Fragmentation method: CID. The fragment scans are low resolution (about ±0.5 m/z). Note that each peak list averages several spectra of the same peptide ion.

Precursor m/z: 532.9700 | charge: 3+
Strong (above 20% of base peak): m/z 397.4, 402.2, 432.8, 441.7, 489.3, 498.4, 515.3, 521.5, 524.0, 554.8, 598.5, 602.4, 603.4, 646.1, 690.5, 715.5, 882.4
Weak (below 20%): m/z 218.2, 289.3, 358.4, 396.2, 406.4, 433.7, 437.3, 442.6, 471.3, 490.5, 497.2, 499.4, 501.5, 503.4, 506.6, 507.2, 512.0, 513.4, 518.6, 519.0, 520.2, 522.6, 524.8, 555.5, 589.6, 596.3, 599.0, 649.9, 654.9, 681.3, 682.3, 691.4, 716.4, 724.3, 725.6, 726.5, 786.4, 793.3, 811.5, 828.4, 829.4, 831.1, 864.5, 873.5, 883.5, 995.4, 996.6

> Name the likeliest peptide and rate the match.
LGPQEAQSAILSLAAK
Confidence: almost certain

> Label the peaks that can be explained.
602.4 is y6, 432.8 is b9-H2O^2, 489.3 is y5, 498.4 is b10^2, 715.5 is y7, 882.4 is b9, 690.5 is b14^2, 554.8 is b11^2, 646.1 is b13-H2O^2, 397.4 is b8-H2O^2, 441.7 is b9^2, 603.4 is y6 M+1, 598.5 is b12^2, 402.2 is y4, 716.4 is y7 M+1, 406.4 is b8^2, 883.5 is b9 M+1, 358.4 is y7^2, 289.3 is y3, 786.4 is y8, 724.3 is b7, 873.5 is y9, 501.5 is y10^2, 596.3 is b6, 654.9 is b13^2, 218.2 is y2, 396.2 is b4, 811.5 is b8, 471.3 is y5-H2O, 507.2 is b5-H2O, 864.5 is b9-H2O, 437.3 is y9^2

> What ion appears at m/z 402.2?
The ion at m/z 402.2 is y4, corresponding to the last 4 residues (LAAK), charge 1+.

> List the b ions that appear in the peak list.
b4, b6, b7, b8, b9, b10, b11, b12, b13 and b14.